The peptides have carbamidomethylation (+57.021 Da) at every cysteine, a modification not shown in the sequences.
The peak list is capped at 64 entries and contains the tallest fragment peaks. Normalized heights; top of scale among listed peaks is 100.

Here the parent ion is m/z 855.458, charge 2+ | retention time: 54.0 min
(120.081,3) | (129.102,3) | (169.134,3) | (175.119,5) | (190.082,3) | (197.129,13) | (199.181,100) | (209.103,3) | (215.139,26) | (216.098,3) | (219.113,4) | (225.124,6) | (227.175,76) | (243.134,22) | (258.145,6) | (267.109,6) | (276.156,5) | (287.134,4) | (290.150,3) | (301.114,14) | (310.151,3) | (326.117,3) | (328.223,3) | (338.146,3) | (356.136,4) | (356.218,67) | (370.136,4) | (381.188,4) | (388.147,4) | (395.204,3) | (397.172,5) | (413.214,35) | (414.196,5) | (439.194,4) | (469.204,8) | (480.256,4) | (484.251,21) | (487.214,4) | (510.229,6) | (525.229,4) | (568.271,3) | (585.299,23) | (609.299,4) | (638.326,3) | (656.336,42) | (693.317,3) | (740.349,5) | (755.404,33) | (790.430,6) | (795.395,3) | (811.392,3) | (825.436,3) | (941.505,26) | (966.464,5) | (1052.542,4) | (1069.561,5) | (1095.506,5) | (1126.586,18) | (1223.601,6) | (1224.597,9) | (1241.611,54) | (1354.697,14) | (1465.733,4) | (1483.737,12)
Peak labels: 276.16 [y2]; 413.21 [y3]; 484.25 [y4]; 585.30 [y5]; 656.34 [y6]; 755.40 [y7]; 941.51 [y9]; 1069.56 [y10]; 1126.59 [y11]; 1241.61 [y12]; 1354.70 [y13]; 1483.74 [y14]; 227.18 [b2]; 356.22 [b3]; 129.10 [y1-H2O]; 258.15 [y2-H2O]; 395.20 [y3-H2O]; 568.27 [y5-NH3]; 638.33 [y6-H2O]; 1052.54 [y10-NH3]; 1223.60 [y12-H2O]; 1465.73 [y14-H2O]; 199.18 [a2]; 328.22 [a3]; 209.10 [AH internal]; 215.14 [IE-CO internal]; 216.10 [QS internal]; 225.12 [IE-H2O internal]; 243.13 [IE internal]; 267.11 [HE internal]; 301.11 [N[+0.9840]GQ internal]; 310.15 [TAH internal]; 338.15 [AHE internal]; 381.19 [ATAH internal]; 388.15 [N[+0.9840]GQS internal]; 414.20 [IN[+0.9840]GQ internal]; 439.19 [TAHE internal]
Top hit: IIEIN[+0.9840]GQSVVATAHEK 0.99
Mods: deamidation on N5 | Matched intensity: 84% | Protein match: Amyloid-beta A4 precursor protein-binding family A member 2 (APBA2, Q99767) | Protein positions: 700-715 | Observed mass: 1708.901 Da

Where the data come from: The sample was prepared from Homo sapiens. Sample conditions: clinical group: histologically normal; time: fetal; material: brain; extract: basic reversed-phase peptide fractionation; method: basic reversed-phase fractionation, LTQ Orbitrap Elite; fraction: 11. The proteins underwent trypsin digestion. The experiment used HCD for fragmentation.